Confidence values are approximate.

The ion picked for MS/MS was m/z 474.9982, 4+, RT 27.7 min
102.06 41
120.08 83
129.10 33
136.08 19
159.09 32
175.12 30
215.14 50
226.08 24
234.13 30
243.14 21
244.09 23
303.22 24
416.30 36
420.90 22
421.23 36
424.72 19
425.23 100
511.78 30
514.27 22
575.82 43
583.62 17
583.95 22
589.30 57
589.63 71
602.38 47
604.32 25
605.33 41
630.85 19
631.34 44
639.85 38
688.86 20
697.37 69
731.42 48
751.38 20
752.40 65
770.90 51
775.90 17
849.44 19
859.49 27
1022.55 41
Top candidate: IENFDQKYQEWLKR
How sure: high
Other candidates: none
Elemental formula: C87H129N23O25; Theoretical neutral mass: 1895.9530 Da; Intensity explained: 60%; Cleavages seen: 12 of 13; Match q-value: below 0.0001; Residues the ladder does not order: I1-E2
Assigned peaks: [(102.06, "immonium E"), (120.08, "immonium F"), (136.08, "immonium Y"), (159.09, "immonium W"), (175.12, "y1"), (215.14, "a2"), (226.08, "EN-H2O internal"), (243.14, "b2"), (244.09, "EN internal"), (303.22, "y2"), (416.30, "y3"), (511.78, "y7(2+)"), (514.27, "y11(3+)"), (575.82, "y8(2+)"), (602.38, "y4"), (630.85, "y9-H2O(2+)"), (631.34, "y9-NH3(2+)"), (639.85, "y9(2+)"), (688.86, "y10-NH3(2+)"), (697.37, "y10(2+)"), (731.42, "y5"), (770.90, "y11(2+)"), (859.49, "y6"), (1022.55, "y7")]

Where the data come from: Sample details: material: cells; genotype: wild type; treatment: electron donor: methanol; dose: 20 mM; medium: sulfate basal medium with cobalt and vitamin B12; time: mid-exponential phase. Cleavage enzyme: trypsin. Data were collected with HCD fragmentation on Orbitrap Exploris 480.